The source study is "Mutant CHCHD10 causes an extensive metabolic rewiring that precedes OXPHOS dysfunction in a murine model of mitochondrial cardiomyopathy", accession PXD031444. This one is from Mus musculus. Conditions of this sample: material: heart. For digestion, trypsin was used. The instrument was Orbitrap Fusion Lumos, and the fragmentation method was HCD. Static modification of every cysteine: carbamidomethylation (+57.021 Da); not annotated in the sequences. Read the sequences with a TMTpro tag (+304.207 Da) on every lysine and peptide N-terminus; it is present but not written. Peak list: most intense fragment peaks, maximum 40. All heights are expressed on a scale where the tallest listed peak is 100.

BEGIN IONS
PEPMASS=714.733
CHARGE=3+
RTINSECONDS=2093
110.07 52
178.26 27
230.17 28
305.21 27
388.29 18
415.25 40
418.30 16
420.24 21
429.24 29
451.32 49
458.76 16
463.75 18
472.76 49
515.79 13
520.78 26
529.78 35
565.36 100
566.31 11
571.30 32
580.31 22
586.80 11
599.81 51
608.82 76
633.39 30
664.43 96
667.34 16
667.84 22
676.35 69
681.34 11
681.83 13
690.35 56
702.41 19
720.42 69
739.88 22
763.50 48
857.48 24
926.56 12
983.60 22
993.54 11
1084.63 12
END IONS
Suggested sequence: LSQSHSNTGYVVNK
Confidence: near certain
Other candidates: nothing close
Chemical formula: C81[13C]14H154N22[15N]4O29 | Theoretical neutral mass: 2141.1726 Da | Explained intensity: 77% | Bond coverage: 12 of 13
Matched peaks: 110.07 = imm(H) | 305.21 = cleaved tag | 418.30 = b1 | 420.24 = b5-H2O^2+ | 429.24 = b5^2+ | 451.32 = y1 | 463.75 = b6-H2O^2+ | 472.76 = b6^2+ | 520.78 = b7-H2O^2+ | 529.78 = b7^2+ | 565.36 = y2 | 571.30 = b8-H2O^2+ | 580.31 = b8^2+ | 599.81 = b9-H2O^2+ | 608.82 = b9^2+ | 633.39 = b3 | 664.43 = y3 | 681.34 = b10-H2O^2+ | 681.83 = b10-NH3^2+ | 690.35 = b10^2+ | 702.41 = b4-H2O | 720.42 = b4 | 739.88 = b11^2+ | 763.50 = y4 | 857.48 = b5 | 926.56 = y5 | 1084.63 = y7